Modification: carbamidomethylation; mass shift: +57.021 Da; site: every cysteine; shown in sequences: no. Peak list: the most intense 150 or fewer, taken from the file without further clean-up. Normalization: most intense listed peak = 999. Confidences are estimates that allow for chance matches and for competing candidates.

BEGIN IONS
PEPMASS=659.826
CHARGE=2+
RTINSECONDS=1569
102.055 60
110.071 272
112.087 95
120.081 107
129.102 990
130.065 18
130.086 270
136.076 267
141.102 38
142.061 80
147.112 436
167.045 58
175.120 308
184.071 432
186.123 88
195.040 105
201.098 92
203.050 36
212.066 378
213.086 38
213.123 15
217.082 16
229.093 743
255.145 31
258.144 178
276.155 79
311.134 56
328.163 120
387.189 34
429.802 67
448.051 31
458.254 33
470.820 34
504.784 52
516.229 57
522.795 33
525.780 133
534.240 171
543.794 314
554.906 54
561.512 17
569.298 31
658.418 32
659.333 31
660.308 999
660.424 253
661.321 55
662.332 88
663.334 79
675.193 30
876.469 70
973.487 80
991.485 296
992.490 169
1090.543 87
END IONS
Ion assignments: 147.112: y_1, 276.155: y_2, 534.240: y_4, 662.332: y_5, 876.469: y_7, 991.485: y_8, 1090.543: y_9, 229.093: b_2, 328.163: b_3, 129.102: y_1-H2O, 130.086: y_1-NH3, 258.144: y_2-H2O, 387.189: y_3-H2O, 516.229: y_4-H2O, 973.487: y_8-H2O, 212.066: b_2-NH3, 311.134: b_3-NH3, 201.098: a_2, 217.082: internal-DT, 102.055: Imm-E, 992.490: y_8 isotope
Matches:
1) NNVDTLKEEEK: 0.99
Modified residues: none | Calculated monoisotopic mass: 1317.6412 Da | Backbone bonds with an ion: 7 of 10 | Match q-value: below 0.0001 | Measured neutral mass: 1317.637 Da | Stretches of unproven order: T5-L6

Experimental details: This sample is of Arabidopsis thaliana origin. Sample conditions: strain: Col-0; material: roots; treatment: naphthyl acetic acid; dose: 5 µM; time: 3 days after treatment (17 days growth); medium: 0.3x Murashige and Skoog, 1% sucrose, liquid; extract: anti-GFP co-immunoprecipitation of crosslinked microsomes. Proteins were proteolysed with trypsin. Recorded on Q Exactive.